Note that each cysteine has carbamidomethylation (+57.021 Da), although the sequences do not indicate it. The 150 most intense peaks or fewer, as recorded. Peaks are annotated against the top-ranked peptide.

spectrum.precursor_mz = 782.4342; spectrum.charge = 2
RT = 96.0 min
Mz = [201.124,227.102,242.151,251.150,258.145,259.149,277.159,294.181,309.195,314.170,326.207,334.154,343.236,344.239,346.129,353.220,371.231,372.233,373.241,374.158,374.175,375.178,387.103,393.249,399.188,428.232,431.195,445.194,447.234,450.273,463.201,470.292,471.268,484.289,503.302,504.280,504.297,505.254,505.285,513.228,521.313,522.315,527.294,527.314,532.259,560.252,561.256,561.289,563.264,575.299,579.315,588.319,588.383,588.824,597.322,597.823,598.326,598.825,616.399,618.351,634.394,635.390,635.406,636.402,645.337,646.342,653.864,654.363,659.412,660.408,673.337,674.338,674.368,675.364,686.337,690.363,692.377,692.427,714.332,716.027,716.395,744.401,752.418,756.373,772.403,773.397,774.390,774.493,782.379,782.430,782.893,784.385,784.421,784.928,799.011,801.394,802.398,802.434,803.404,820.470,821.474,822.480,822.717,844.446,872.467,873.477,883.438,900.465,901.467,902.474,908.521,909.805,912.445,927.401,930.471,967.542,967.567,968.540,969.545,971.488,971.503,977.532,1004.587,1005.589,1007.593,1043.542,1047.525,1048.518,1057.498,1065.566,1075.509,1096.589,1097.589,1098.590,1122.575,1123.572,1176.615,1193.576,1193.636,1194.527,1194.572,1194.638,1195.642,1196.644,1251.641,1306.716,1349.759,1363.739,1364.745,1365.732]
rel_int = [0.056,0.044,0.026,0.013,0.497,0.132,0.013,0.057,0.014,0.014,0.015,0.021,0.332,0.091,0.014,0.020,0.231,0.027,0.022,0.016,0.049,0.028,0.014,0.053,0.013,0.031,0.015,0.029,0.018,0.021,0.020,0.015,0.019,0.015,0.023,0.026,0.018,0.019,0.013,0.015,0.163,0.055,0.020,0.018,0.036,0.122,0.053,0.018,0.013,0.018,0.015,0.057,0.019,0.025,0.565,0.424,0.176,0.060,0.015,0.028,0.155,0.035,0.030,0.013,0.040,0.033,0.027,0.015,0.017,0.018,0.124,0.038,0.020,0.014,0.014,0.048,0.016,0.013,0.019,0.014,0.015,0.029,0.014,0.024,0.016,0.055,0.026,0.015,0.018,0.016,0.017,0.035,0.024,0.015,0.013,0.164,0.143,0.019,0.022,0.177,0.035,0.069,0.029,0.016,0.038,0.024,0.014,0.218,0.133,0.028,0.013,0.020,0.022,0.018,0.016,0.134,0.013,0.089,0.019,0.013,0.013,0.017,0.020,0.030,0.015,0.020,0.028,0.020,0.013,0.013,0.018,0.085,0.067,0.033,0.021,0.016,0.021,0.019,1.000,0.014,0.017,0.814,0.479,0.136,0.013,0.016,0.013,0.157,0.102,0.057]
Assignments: b2 (201.12); int(PE) (227.10); int(LQ) (242.15); b3 (258.15); b3 iso1 (259.15); y2-17 (277.16); y2 (294.18); int(FW) (334.15); a4 (343.24); a4 iso1 (344.24); b4-18 (353.22); b4 (371.23); b4 iso1 (372.23); y3 (393.25); int(WLQ) (428.23); b5-18 (450.27); int(EFW) (463.20); y4-17 (504.28); y4-17 iso1 (505.29); y4 (521.31); y4 iso1 (522.32); int(WLQV) (527.29); int(PEFW) (560.25); int(PEFW) iso1 (561.26); int(FWLQ) (575.30); b6-18 (579.32); y9-18^2+ (588.32); y9-18^2+ iso1 (588.82); b6 (597.32); b6 iso1 (598.33); y5 (634.39); y10^2+ (653.86); y10^2+ iso1 (654.36); int(PEFWL) (673.34); int(PEFWL) iso1 (674.34); a7 (716.40); b7 (744.40); precursor^2+ (782.43); int(PEFWLQ) (801.39); int(PEFWLQ) iso1 (802.40); int(PEFWLQ) iso2 (803.40); y6 (820.47); y6 iso1 (821.47); a8 (902.47); b8 (930.47); y7 (967.54); y7 iso1 (968.54); y7 iso2 (969.55); b9 (1043.54); y8 (1096.59); y8 iso1 (1097.59); y8 iso2 (1098.59); y9-17 (1176.62); y9 (1193.64); y9 iso1 (1194.64); y9 iso2 (1195.64); y9 iso3 (1196.64); y10 (1306.72); y11 (1363.74); y11 iso1 (1364.75)
Sequences that fit: {"TVGIPEFWLQVFK": "99%"}
Chemical formula: C78H114N16O18
Monoisotopic mass: 1562.8497 Da
Precursor mass error: +2.6 ppm
Share of listed intensity explained: 73%
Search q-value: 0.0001
Precursor neutral mass: 1562.854 Da
Stretches of unproven order: T1-V2, F12-K13

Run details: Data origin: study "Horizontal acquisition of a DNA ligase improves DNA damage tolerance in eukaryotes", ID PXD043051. Sample: Adineta vaga. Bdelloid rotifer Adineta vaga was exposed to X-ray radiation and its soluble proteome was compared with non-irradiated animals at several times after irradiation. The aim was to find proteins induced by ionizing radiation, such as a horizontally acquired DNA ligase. Conditions of this sample: material: whole animal soluble protein extract. Digestion was done with trypsin. MS used: timsTOF Pro.